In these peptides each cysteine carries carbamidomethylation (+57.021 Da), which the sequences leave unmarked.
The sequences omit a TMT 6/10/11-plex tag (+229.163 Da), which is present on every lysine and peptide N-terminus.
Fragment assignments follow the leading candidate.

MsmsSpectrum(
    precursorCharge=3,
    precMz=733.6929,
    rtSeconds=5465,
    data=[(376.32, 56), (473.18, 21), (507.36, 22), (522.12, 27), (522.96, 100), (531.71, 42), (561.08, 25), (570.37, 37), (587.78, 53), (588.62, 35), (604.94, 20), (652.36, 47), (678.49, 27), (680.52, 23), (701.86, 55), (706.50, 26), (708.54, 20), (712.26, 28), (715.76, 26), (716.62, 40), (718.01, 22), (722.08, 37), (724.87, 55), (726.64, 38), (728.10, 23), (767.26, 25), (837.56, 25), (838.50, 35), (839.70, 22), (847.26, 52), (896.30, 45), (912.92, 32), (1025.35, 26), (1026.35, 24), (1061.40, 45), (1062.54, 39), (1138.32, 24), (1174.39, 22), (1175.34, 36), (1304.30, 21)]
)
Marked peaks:
376.32  y1 +K
522.96  y2 +M[+15.9949]
767.26  y4 +N[+0.9840]E
896.30  y5 +E
1025.35  y6 +E
1138.32  y7 +I
1061.40  b8
531.71  b8++
1174.39  b9 +I
587.78  b9++
716.62  b11++ +EE
522.12  b8-H2O++
652.36  y3 or b10++
Call: DVEMGNSVIEEN[+0.9840]EM[+15.9949]K (confidence 0.95)
PTMs: deamidation on N12 and oxidation on M14
Molecular formula: C85[13C]8H153N19[15N]2O35S2
Calculated mass: 2198.0488 Da
Share of listed intensity explained: 40%
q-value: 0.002
Measured neutral mass: 2198.057 Da
Order not fixed by the main ion series: D1-V8, N12-E13

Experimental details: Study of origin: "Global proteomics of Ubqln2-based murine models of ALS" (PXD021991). Species in the dataset: Homo sapiens and Mus musculus. Recorded for this sample: material: hippocampus; tmt channels: Ubqln2 knockout and wild type littermates mixed; method: TMT10-plex SPS-MS3, Orbitrap Fusion; fraction: 4. Protein digestion was performed with trypsin. Method used for fragmentation: CID. Fragments were measured at unit resolution, so match them within 0.5 m/z.